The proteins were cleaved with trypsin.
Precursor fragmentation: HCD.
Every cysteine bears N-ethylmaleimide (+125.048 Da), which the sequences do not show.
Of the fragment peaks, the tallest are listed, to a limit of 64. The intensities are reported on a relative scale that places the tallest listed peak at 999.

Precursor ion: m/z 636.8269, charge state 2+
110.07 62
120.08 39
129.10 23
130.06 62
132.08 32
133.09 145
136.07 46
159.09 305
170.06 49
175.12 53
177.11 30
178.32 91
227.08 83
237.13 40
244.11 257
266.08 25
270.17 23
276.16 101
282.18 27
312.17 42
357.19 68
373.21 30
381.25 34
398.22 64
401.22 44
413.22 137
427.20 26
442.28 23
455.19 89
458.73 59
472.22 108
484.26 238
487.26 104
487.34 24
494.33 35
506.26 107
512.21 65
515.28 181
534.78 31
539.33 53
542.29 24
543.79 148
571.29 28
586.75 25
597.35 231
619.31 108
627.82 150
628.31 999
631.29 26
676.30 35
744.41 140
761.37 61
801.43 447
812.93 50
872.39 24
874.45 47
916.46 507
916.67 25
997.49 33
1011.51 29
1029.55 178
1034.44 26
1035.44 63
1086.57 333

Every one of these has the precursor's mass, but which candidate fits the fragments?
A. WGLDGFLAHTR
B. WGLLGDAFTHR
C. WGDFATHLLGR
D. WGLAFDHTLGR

Choice A, WGLDGFLAHTR.

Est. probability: 99%
Ion assignments: 110.07 H immonium, 120.08 F immonium, 159.09 W immonium, 175.12 y1, 244.11 b2, 276.16 y2, 357.19 b3, 401.22 y7(2+), 413.22 y3, 458.73 y8(2+), 472.22 b4, 484.26 y4, 515.28 y9(2+), 534.78 y10-H2O(2+), 543.79 y10(2+), 597.35 y5, 627.82 precursor-H2O(2+), 628.31 precursor-NH3(2+), 676.30 b6, 744.41 y6, 801.43 y7, 916.46 y8, 997.49 b9, 1029.55 y9, 1086.57 y10